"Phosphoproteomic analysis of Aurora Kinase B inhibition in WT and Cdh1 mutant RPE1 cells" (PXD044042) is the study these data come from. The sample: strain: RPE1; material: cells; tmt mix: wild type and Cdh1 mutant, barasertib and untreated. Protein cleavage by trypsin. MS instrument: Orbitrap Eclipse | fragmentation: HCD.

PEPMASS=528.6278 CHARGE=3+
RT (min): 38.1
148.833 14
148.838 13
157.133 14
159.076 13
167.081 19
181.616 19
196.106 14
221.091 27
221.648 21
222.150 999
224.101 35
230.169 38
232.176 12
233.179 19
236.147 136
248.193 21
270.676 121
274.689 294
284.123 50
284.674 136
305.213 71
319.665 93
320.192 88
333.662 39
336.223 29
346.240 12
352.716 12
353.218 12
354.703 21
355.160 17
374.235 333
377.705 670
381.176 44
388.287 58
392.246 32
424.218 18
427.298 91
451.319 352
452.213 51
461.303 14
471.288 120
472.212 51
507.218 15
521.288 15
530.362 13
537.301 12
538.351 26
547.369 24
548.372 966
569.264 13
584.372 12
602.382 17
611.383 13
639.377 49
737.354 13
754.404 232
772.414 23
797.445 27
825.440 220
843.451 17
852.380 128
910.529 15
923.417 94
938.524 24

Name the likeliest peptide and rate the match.
[+304.2071]-S[+79.9663]PPADAIPK[+304.2071] - 99%

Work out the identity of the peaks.
- y2++, 274.69
- internal PAD, 284.12
- whole tag, 305.21
- internal PADA, 355.16
- internal PPAD, 381.18
- y1, 451.32
- internal PPADA, 452.21
- b2-H3PO4, 471.29
- b1, 472.21
- y2-H2O, 530.36
- y2, 548.37
- b2, 569.26
- b4-H3PO4, 639.38
- b4, 737.35
- b5-H3PO4, 754.40
- b6-H3PO4, 825.44
- b5, 852.38
- b6, 923.42
- b7-H3PO4, 938.52

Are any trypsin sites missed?
None present.